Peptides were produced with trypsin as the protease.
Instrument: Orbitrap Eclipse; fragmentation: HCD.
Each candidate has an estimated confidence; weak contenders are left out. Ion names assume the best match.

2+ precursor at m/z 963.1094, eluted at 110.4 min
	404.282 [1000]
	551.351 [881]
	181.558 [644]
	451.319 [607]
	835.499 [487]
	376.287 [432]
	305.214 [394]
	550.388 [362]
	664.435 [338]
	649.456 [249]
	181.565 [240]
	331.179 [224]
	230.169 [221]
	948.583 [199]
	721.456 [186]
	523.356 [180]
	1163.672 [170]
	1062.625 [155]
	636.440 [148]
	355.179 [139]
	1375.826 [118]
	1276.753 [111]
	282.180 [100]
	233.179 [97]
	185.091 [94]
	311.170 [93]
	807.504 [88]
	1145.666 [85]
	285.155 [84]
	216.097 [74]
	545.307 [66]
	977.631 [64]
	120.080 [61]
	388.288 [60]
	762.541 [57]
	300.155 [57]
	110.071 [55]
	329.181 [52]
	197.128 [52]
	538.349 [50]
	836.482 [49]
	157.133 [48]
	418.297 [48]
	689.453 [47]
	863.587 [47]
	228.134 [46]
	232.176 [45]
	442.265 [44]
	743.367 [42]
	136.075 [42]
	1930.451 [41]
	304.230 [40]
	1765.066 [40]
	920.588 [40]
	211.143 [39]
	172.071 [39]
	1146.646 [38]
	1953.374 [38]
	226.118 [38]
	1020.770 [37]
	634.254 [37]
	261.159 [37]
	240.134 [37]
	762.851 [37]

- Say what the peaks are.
  immonium F (120.080); internal-GN (172.071); internal-NT (216.097); internal-NL (228.134); internal-FI (261.159); internal-IGN (285.155); whole tag (305.214); internal-LNT-H2O (311.170); internal-LNT (329.181); a1 (376.287); b1 (404.282); internal-LNTL (442.265); y1 (451.319); a2 (523.356); y2 (550.388); b2 (551.351); a3 (636.440); y3 (649.456); b3 (664.435); b4 (721.456); y4 (762.541); a5 (807.504); b5 (835.499); y5 (863.587); a6 (920.588); b6 (948.583); y6 (977.631); b7 (1062.625); b8-H2O (1145.666); b8-NH3 (1146.646); b8 (1163.672); b9 (1276.753); b10 (1375.826)

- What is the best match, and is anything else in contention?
  (tmtpro)-VFIGNLNTLVVK(tmtpro)
Estimated confidence: 0.99

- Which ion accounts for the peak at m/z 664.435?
  m/z 664.435 = b3; the first 3 residues (VFI), charge 1+.

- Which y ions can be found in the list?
  y1, y2, y3, y4, y5 and y6.